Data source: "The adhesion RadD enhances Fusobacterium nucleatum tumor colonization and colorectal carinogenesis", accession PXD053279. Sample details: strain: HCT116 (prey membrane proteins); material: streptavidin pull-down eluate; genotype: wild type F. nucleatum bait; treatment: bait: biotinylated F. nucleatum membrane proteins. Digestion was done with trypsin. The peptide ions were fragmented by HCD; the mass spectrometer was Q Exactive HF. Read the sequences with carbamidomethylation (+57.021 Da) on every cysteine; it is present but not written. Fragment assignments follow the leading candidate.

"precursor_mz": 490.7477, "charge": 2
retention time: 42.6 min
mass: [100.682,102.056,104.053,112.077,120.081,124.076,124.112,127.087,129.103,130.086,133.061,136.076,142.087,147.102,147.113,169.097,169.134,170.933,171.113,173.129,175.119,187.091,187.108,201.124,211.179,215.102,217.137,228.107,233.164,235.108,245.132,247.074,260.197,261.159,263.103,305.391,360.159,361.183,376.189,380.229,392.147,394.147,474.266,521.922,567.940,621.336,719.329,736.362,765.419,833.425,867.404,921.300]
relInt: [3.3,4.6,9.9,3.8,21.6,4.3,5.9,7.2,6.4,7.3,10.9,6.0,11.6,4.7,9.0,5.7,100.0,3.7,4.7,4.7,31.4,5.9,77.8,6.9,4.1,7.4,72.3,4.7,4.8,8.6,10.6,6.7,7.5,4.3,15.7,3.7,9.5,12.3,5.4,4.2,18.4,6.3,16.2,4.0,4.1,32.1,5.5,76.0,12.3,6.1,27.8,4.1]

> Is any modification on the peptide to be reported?
No, there is none to report.

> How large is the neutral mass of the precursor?
It comes to 979.481 Da, via (m/z − 1.00728) × 2.

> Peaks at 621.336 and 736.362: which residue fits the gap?
The distance between the peaks is 115.026, which fits the residue mass of aspartate (D), 115.027.

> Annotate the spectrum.
104.053 [immonium M], 120.081 [immonium F], 175.119 [y1], 217.137 [a2], 233.164 [internal FL-CO], 235.108 [internal DF-CO], 245.132 [b2], 247.074 [internal MD], 261.159 [internal FL], 263.103 [internal DF], 360.159 [b3], 361.183 [y3], 376.189 [internal DFL], 474.266 [y4], 621.336 [y5], 719.329 [y6-NH3], 736.362 [y6], 867.404 [y7]

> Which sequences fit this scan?
LMDFLADR 99%

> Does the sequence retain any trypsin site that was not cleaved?
There are none.

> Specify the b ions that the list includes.
b2 and b3.

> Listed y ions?
y1, y3, y4, y5, y6 and y7.